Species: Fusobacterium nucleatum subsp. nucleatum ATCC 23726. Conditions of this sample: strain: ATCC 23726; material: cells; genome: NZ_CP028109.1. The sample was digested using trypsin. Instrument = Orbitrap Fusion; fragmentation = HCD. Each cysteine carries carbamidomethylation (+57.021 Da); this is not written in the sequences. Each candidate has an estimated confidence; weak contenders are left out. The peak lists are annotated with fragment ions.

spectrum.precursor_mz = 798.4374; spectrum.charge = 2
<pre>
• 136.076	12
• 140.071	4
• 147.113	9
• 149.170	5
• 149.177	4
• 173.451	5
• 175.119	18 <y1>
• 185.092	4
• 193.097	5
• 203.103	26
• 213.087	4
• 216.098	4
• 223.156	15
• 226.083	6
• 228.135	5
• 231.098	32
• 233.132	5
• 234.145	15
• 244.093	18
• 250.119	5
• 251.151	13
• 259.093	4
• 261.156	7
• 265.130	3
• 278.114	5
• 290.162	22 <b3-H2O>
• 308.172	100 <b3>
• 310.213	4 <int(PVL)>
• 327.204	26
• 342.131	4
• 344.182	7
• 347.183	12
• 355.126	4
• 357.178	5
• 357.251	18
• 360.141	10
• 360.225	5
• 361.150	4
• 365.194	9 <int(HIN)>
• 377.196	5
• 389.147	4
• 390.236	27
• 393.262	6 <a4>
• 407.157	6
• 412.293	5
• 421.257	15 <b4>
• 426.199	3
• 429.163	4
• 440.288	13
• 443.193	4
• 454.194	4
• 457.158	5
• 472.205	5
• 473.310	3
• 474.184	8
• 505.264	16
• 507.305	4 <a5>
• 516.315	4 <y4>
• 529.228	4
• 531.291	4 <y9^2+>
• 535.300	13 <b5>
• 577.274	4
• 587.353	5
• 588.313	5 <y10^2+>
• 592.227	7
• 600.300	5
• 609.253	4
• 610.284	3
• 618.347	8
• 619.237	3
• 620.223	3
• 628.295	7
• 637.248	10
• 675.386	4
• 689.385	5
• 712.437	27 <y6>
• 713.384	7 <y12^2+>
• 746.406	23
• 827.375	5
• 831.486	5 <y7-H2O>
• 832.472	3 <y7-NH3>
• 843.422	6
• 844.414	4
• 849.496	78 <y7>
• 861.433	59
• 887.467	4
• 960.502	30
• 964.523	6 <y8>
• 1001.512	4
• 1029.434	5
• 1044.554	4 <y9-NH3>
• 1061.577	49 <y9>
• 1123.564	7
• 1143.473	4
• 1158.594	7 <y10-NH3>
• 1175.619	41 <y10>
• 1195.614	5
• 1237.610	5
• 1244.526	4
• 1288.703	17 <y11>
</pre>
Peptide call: AVHINPDHPVLIDR - 99%
Elemental formula: C71H114N22O20 | Mass error: +1.4 ppm | Explained intensity: 41% | Protein: Carbamoyl phosphate synthase large chain (carB, Q8RG86) | Residues: 733-746 | Taxon: Fusobacterium nucleatum | Precursor neutral mass: 1594.860 Da | Order not shown by the fragments: A1-V2, P9-V10, L11-D13